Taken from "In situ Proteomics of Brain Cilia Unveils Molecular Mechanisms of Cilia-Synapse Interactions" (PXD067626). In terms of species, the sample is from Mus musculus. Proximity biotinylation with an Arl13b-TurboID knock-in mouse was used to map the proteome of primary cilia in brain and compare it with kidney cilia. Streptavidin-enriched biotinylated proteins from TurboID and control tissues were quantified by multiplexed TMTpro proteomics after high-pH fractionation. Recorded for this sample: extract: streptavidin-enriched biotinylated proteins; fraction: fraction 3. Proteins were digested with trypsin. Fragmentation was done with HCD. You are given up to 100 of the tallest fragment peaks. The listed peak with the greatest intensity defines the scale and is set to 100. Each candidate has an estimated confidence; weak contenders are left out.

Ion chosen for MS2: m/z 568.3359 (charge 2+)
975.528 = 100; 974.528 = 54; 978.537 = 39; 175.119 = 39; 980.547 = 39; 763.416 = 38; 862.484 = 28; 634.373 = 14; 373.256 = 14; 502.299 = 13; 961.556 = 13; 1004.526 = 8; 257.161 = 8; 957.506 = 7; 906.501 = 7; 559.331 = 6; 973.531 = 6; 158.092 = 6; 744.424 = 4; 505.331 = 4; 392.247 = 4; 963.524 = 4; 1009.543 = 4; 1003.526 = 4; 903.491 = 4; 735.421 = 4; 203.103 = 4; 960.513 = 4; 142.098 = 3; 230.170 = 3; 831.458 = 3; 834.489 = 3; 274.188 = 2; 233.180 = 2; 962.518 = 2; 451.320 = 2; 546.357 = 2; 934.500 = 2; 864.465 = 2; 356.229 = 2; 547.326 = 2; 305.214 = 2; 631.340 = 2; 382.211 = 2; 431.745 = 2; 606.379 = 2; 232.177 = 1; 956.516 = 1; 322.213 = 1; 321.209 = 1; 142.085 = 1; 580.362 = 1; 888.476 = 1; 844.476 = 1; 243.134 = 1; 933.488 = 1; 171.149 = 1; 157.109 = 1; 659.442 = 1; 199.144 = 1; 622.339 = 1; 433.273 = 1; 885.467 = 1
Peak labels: y1 +R (175.119), y2 +V (274.188), y3 +V (373.256), y4 +E (502.299), y5 +E (631.340), y6 +L (744.424), b1 +[TMTpro]-S (392.247), b2 +L (505.331), b3 +E (634.373), b4 +E (763.416), b5 +V (862.484), b6 +V (961.556), y1-H2O (157.109), y1-NH3 (158.092), y2-NH3 (257.161), y3-NH3 (356.229), b5-H2O (844.476), a3 (606.379), a4 (735.421), a5 (834.489), precursor-H2O^2+ (559.331), tag ion (305.214)
Peptide call: [TMTpro]-SLEEVVR
How sure: 0.99
Other contenders: -
Mods: a TMTpro tag on the N-terminus
Monoisotopic mass: 1134.6569 Da
Precursor error: +0.3 ppm
Intensity explained: 39%
Cleavages seen: 6 of 6
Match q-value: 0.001
From protein: NADP-dependent malic enzyme, mitochondrial (Me3, Q8BMF3)
Taxon: Mus musculus
Order not fixed by the main ion series: none